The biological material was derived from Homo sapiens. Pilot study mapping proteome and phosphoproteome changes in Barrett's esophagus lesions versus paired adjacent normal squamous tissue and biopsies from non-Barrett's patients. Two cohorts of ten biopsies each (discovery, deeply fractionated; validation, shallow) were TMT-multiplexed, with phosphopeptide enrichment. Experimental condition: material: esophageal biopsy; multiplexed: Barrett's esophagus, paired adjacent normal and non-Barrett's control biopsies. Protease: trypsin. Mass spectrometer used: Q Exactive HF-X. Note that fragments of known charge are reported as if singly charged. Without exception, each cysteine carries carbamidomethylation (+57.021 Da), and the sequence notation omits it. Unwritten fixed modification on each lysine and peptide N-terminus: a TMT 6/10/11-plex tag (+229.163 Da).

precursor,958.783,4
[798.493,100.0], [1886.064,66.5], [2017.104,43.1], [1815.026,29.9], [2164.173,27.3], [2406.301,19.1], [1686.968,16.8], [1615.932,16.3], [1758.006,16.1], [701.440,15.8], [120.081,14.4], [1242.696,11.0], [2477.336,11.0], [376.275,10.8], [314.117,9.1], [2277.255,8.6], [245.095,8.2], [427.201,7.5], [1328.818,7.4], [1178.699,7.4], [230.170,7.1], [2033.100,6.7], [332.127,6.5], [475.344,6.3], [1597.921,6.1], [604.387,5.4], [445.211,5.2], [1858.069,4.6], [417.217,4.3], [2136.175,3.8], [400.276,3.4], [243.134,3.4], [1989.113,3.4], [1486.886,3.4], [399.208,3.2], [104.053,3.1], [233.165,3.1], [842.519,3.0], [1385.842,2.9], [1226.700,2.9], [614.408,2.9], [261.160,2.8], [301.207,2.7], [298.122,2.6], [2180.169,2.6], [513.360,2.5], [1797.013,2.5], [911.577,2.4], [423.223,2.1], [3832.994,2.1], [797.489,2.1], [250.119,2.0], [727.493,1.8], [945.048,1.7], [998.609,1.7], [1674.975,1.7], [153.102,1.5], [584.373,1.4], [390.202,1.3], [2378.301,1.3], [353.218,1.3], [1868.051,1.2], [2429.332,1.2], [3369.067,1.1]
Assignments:
y1: 376.28
y2: 475.34
y3: 604.39
y4: 701.44
y5: 798.49
y6: 911.58
y7: 998.61
y9: 1242.70
b1: 301.21
b2: 400.28
b3: 513.36
b4: 614.41
b5: 727.49
b6: 842.52
b8: 1328.82
b9: 1385.84
b10: 1486.89
b11: 1615.93
b12: 1686.97
b13: 1758.01
b14: 1815.03
b15: 1886.06
b16: 2017.10
b17: 2164.17
b18: 2277.26
b19: 2406.30
b20: 2477.34
y9-CH4SO: 1178.70
b11-H2O: 1597.92
b14-H2O: 1797.01
b15-H2O: 1868.05
a15: 1858.07
a16: 1989.11
a17: 2136.18
a19: 2378.30
FL-CO internal: 233.17
LE internal: 243.13
PM[Oxidation] internal: 245.10
FL internal: 261.16
PM[Oxidation]S-H2O internal: 314.12
PM[Oxidation]S internal: 332.13
FLE internal: 390.20
PPEV internal: 423.22
IPM[Oxidation]S internal: 445.21
imm M: 104.05
imm F: 120.08
whole tag: 230.17
Leading candidate: AVLTIDEKGTEAAGAMFLEAIPM[Oxidation]SIPPEVK (confidence 0.99)
Elemental formula: C164[13C]12H290N35[15N]3O51S2
Theoretical neutral mass: 3831.1022 Da
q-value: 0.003